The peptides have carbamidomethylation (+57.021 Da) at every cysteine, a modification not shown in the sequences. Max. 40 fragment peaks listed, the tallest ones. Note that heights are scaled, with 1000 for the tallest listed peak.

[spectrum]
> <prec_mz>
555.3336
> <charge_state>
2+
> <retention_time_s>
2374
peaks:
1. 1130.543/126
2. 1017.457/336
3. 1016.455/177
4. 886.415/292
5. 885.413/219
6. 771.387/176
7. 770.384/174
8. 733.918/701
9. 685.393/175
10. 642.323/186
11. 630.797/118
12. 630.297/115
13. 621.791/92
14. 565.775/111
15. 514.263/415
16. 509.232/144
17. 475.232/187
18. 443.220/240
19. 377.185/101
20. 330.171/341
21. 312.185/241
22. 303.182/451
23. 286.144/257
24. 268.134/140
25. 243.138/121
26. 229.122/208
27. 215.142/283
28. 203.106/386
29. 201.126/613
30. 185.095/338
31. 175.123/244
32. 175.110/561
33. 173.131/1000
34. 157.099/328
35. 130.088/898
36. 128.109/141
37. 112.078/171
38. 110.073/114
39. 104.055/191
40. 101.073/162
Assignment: TALSLHLAQR [60%]
Observed mass: 1108.653 Da
Fragment matches:
303.182  y2
312.185  b6^2
110.073  immonium H

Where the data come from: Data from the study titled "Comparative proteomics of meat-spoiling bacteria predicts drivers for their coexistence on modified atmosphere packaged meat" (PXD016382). Sample details: material: bacterial cells; medium: meat simulation medium; time: exponential growth phase. Enzyme: trypsin. Fragmentation by HCD; spectra measured on Q Exactive HF-X.